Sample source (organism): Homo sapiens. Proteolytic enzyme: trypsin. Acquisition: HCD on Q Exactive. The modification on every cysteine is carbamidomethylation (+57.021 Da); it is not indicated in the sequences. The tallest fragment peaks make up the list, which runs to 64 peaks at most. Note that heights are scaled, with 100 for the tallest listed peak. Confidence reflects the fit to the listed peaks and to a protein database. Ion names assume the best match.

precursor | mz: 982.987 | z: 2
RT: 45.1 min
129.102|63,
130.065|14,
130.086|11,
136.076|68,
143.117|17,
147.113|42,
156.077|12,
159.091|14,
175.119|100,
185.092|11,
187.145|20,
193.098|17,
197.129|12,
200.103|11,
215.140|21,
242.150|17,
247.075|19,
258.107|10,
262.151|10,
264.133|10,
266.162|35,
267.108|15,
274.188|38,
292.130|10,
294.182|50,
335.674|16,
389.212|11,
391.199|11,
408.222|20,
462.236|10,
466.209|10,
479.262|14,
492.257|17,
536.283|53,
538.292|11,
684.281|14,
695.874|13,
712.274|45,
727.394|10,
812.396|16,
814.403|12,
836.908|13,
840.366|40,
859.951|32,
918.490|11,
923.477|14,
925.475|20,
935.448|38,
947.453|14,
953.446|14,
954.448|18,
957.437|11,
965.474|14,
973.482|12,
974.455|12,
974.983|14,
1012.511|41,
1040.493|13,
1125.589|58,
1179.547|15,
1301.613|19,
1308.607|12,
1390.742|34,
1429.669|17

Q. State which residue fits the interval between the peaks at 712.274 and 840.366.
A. With a residue mass of 128.095, lysine (K) matches the gap of 128.092.

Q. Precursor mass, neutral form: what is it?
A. The neutral mass is 1963.959 Da, from (m/z − 1.00728) × 2.

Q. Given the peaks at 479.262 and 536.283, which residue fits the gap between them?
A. The interval measures 57.021 and matches glycine (G), residue mass 57.021.

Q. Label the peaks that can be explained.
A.
mz,ion
129.10,y1-H2O
130.09,y1-NH3
147.11,y1
200.10,internal AQ
247.08,b2
258.11,internal QE
266.16,internal HK
267.11,internal EH
294.18,y2
391.20,y3-NH3
408.22,y3
462.24,y4-NH3
479.26,y4
536.28,y5
684.28,a6
695.87,y12(2+)
712.27,b6
812.40,y7
840.37,b7
859.95,y15(2+)
925.48,y8
935.45,b8-H2O
953.45,b8
974.46,parent-NH3(2+)
1012.51,y9
1040.49,b9
1125.59,y10
1390.74,y12
1429.67,b12

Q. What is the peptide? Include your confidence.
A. {"MDAQEHKISLFEGANFK": "99%"}

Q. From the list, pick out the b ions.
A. b2, b6, b7, b8, b9 and b12.